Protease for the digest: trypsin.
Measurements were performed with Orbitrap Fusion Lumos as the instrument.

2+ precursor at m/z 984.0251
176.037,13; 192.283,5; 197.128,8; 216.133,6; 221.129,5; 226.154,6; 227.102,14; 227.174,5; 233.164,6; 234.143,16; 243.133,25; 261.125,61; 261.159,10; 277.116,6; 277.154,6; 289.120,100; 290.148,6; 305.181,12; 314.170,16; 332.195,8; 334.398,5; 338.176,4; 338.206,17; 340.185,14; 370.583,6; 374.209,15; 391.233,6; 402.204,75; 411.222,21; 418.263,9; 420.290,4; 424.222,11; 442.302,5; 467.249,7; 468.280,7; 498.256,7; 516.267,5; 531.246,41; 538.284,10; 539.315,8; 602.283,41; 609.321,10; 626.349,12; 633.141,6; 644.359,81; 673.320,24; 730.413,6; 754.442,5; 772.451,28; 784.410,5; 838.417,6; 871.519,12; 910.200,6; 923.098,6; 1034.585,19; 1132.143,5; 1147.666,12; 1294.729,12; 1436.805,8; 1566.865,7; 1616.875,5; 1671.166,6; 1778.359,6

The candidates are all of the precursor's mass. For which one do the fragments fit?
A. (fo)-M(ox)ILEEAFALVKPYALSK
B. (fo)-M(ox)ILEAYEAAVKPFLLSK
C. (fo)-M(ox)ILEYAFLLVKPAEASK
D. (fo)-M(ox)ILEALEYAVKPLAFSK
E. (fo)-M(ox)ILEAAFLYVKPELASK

The answer is E. A count of matched b and y ions gives 7 for A, 7 for B, 8 for C, 7 for D and 16 for E.

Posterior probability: 0.90
Annotation:
ion	m/z
y(2)	234.143
y(3)	305.181
y(4)	418.263
y(6)	644.359
y(7)	772.451
y(8)	871.519
y(9)	1034.585
y(10)	1147.666
y(11)	1294.729
y(13)	1436.805
b(1)	176.037
b(2)	289.120
b(3)	402.204
b(4)	531.246
b(5)	602.283
b(6)	673.320
y(2)-H2O	216.133
y(6)-H2O	626.349
y(7)-H2O	754.442
b(3)-CH4SO	338.206
b(4)-CH4SO	467.249
b(5)-CH4SO	538.284
b(6)-CH4SO	609.321
a(2)	261.125
a(3)	374.209
int KP	226.154
int PE	227.102
int IL	227.174
int FL-CO	233.164
int LE	243.133
int FL	261.159
int LY	277.154
int AAF	290.148
int LEA	314.170
int AFL	332.195
int PEL	340.185
int YVK	391.233
int PELA	411.222
int FLY	424.222
int KPEL	468.280
int PELAS	498.256